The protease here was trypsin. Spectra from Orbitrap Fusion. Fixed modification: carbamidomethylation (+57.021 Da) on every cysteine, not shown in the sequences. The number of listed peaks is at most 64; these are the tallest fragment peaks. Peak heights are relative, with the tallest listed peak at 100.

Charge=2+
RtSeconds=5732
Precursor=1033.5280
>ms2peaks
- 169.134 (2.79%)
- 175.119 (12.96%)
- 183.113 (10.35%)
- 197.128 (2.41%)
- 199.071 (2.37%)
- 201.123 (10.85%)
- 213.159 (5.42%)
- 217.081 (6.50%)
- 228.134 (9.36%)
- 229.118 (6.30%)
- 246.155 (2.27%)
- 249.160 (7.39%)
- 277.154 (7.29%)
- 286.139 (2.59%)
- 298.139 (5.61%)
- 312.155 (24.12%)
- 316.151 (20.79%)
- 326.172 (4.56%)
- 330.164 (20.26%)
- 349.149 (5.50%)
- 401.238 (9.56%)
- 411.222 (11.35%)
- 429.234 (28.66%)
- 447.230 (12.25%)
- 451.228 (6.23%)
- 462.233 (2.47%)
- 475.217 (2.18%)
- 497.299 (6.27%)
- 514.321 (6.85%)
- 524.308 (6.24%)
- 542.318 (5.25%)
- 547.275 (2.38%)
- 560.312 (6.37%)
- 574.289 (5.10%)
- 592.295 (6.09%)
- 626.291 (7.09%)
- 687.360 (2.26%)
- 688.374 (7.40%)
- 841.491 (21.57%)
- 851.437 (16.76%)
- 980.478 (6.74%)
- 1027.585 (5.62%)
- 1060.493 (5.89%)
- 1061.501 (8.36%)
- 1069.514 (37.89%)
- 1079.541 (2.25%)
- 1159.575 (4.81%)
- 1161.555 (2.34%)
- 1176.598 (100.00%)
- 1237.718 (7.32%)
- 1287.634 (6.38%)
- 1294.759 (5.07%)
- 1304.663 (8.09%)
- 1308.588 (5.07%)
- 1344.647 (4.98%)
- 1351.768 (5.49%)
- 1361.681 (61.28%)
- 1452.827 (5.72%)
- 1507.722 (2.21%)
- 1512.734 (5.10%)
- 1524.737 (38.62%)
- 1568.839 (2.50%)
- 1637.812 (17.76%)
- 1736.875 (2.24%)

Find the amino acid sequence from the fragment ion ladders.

A precursor at m/z 1033.5280 with charge 2+ means a neutral mass of 2065.041 Da.

y-ion ladder, read starting at the C-terminus, from H2O plus a proton (19.018):
y1 175.119: +156.101 = R
y2 246.155: +71.036 = A
y ion 447.230: +201.075 = maybe N + S; order not shown
y ion 560.312: +113.082 = L/I
y ion 688.374: +128.062 = Q
y ion 851.437: +163.063 = Y
y ion 980.478: +129.041 = E
y ion 1079.541: +99.063 = V
y ion 1176.598: +97.057 = P
y ion 1304.663: +128.065 = Q
y ion 1361.681: +57.018 = G
y ion 1524.737: +163.056 = Y
y ion 1637.812: +113.075 = L/I
Gap from the last y ion to MH+: 428.24 = residues not identified by this step

b ladder (N-terminus first), start = proton (1.007):
b2 201.123: +200.116 = maybe L/I + S, or T + V; order not shown
b3 330.164: +129.041 = E
b4 429.234: +99.070 = V
b5 542.318: +113.084 = L/I

What the steps support is (200.116 Da)EVLYGQPVEYQL(201.075 Da)AR; they leave the rest open. L = Leu or Ile.

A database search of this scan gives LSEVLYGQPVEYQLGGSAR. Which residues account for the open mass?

Gap 200.116 -> LS (200.116)
Gap 201.075 -> GGS (201.075)
Total: 2065.048 Da calculated, 2065.041 Da from the precursor.

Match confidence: high, 99%
Interpreted peaks:
m/z 169.134: PV-CO internal
m/z 175.119: y1
m/z 183.113: b2-H2O
m/z 197.128: PV internal
m/z 199.071: SE-H2O internal
m/z 201.123: b2
m/z 213.159: VL internal
m/z 217.081: SE internal
m/z 228.134: LGG internal
m/z 229.118: EV internal
m/z 246.155: y2
m/z 249.160: LY-CO internal
m/z 277.154: LY internal
m/z 298.139: SEV-H2O internal
m/z 312.155: b3-H2O
m/z 316.151: SEV internal
m/z 326.172: PVE internal
m/z 330.164: b3
m/z 349.149: YGQ internal
m/z 401.238: a4
m/z 411.222: b4-H2O
m/z 429.234: b4
m/z 447.230: y5
m/z 462.233: LYGQ internal
m/z 514.321: a5
m/z 524.308: b5-H2O
m/z 542.318: b5
m/z 560.312: y6
m/z 688.374: y7
m/z 851.437: y8
m/z 980.478: y9
m/z 1079.541: y10
m/z 1159.575: y11-NH3
m/z 1176.598: y11
m/z 1287.634: y12-NH3
m/z 1304.663: y12
m/z 1344.647: y13-NH3
m/z 1361.681: y13
m/z 1507.722: y14-NH3
m/z 1524.737: y14
m/z 1637.812: y15